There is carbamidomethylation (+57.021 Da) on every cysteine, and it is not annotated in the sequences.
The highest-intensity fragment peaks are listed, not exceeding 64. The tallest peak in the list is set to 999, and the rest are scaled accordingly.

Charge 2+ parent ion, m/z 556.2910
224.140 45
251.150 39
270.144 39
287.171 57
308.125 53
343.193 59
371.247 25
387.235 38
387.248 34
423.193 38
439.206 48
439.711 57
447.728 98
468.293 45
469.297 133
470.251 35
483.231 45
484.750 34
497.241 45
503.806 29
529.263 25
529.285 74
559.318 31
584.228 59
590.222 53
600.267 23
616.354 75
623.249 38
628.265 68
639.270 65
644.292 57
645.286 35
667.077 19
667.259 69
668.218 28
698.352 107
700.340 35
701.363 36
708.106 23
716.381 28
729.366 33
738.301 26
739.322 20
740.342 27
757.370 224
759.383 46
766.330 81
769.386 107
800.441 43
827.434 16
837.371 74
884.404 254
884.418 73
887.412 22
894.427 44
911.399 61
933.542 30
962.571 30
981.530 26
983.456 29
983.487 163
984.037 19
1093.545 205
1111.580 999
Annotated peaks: 1111.580 parent, 757.370 b7, 983.487 y9, 698.352 y6, 769.386 y7, 447.728 b8²⁺, 884.418 y8, 343.193 b3, 644.292 b6, 439.206 b8-NH3²⁺, 468.293 y4, 483.231 b9²⁺, 894.427 b8, 740.342 b7-NH3, 529.263 b5
Proposed sequence: KVDADDLHAK
Chance of being right: 99%
Mods: none
Formula: C47H78N14O17
Calculated monoisotopic mass: 1110.5669 Da
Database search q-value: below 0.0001
Source protein: Transcriptional regulator, Cro/CI family (BruAb1_1831, Q57B38)
Position in protein: 298-307
Order not fixed by the main ion series: none

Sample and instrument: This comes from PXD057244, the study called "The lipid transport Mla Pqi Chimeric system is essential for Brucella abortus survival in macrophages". In terms of species, the sample is from Brucella abortus. Conditions of this sample: material: cell lysate; extract: Strep-tag affinity pull-down of MpcA (MagStrep XT beads). Protease used: trypsin. Data acquired on timsTOF Pro.